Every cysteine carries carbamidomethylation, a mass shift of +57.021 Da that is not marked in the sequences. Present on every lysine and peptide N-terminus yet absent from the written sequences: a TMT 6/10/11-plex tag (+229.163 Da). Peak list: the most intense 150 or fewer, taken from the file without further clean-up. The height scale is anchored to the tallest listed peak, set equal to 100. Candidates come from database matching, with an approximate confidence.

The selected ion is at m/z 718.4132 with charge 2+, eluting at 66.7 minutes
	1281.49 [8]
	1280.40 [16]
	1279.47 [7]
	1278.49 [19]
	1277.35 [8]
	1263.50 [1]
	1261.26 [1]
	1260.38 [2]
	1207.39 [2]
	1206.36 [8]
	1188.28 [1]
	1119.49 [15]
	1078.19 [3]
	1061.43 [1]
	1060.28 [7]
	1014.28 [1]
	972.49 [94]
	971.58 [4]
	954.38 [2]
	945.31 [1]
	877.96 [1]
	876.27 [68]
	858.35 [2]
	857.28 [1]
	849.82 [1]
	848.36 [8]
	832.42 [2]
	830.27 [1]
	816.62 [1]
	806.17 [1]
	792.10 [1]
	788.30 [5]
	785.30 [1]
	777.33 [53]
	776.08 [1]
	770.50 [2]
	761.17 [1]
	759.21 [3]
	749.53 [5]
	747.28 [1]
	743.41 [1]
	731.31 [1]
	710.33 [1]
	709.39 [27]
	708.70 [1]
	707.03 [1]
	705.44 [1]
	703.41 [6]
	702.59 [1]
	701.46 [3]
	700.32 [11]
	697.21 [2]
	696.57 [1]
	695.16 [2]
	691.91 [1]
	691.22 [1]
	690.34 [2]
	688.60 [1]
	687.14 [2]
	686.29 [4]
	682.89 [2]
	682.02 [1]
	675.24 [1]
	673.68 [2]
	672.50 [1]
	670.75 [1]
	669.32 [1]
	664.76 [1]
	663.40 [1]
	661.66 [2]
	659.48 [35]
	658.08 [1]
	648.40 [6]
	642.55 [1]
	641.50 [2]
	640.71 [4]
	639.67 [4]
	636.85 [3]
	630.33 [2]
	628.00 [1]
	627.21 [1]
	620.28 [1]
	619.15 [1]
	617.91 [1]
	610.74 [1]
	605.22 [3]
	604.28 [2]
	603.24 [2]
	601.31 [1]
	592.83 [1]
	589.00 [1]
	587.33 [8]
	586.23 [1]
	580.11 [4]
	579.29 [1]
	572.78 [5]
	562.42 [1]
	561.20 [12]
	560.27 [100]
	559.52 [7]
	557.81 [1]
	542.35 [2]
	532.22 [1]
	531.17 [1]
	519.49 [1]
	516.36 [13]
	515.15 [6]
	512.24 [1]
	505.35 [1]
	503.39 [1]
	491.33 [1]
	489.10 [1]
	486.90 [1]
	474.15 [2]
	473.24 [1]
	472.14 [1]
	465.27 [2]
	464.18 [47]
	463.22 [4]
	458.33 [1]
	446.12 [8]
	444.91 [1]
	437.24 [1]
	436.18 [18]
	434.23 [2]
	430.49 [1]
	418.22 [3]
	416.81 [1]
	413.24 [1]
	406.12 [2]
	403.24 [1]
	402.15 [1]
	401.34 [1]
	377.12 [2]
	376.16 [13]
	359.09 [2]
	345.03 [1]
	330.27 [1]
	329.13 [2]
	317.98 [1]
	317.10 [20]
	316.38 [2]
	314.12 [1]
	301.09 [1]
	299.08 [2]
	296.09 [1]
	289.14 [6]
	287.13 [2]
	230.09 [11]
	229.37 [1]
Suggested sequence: SFPSEVPSK
Conf.: confident, 99%
Alternative assignments: none
Calculated monoisotopic mass: 1434.8124 Da
Error: -0.4 ppm
Matched intensity: 65%
Cleavages seen: 8 of 8
Source protein: Lactase/phlorizin hydrolase (Lct, F8VPT3)
Residues: 874-882
Species: Mus musculus
Neutral mass: 1434.812 Da
Ions assigned: 560.27 is y3 | 972.49 is y7 | 876.27 is b6 | 777.33 is b5 | 464.18 is b2 | 659.48 is y4 | 709.39 is p-H2O++ | 317.10 is b1 | 436.18 is a2 | 1119.49 is y8 | 376.16 is y1 | 561.20 is b3 | 446.12 is b2-H2O | 848.36 is a6 | 648.40 is b4 | 289.14 is a1 | 788.30 is y5 | 463.22 is y2 | 759.21 is b5-H2O | 954.38 is y7-H2O | 542.35 is y3-H2O | 359.09 is y1-NH3 | 630.33 is b4-H2O | 465.27 is b2 isotope | 377.12 is y1 isotope

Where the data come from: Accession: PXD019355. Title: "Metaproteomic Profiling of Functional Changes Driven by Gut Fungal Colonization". Organism of origin: Mus musculus. Digestion of the proteins employed trypsin. Note that the data were acquired on Orbitrap Fusion Lumos with CID fragmentation. MS2 resolution: low (0.5 m/z tolerance).